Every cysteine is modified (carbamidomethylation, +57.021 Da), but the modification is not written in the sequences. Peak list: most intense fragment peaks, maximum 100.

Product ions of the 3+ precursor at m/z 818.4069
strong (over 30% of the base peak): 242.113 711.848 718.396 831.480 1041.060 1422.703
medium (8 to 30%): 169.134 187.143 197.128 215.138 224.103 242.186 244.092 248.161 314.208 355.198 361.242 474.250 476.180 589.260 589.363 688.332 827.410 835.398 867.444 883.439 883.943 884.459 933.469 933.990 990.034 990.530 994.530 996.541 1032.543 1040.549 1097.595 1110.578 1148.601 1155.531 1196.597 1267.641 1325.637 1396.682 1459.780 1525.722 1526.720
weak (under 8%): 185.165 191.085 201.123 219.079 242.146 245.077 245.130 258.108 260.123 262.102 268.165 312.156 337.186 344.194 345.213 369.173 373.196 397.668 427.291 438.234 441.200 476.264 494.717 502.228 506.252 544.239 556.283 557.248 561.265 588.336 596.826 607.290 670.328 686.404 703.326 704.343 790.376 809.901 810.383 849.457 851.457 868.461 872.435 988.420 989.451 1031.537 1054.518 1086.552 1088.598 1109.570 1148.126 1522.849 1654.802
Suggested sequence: SMEQIVFPVPGICQFLTEETK
Posterior probability: 0.99
Explained intensity: 30%
Fragment ions:
ion	m/z
a2	191.085
b2	219.079
y2	248.161
PGI internal	268.165
VFP internal	344.194
b4	476.180
MEQI internal	502.228
a5	561.265
b5	589.260
y5	607.290
b6-18	670.328
b6	688.332
y12-17^2+	703.326
y12^2+	711.848
y14^2+	809.901
b7	835.398
y7	867.444
y15^2+	883.439
y15^2+ M+1	883.943
y9	1155.531
y11	1325.637
y12	1422.703
Probable second peptide in the scan: GTTITLVLKEEASDYLELDTIK [z=3] - b3 260.123, y3 361.242, b7 686.404, y6 718.396, y7 831.480, y9 1109.570, y10 1196.597, y11 1267.641, y12 1396.682, y13 1525.722

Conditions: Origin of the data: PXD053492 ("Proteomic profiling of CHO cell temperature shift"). Source organism: Cricetulus griseus. Recorded for this sample: strain: CHO-K1 (monoclonal antibody producing); material: cells; medium: SFM-II; treatment: temperature shift to 31 °C. The proteins underwent trypsin digestion. Spectra from Orbitrap Eclipse, fragmentation method HCD.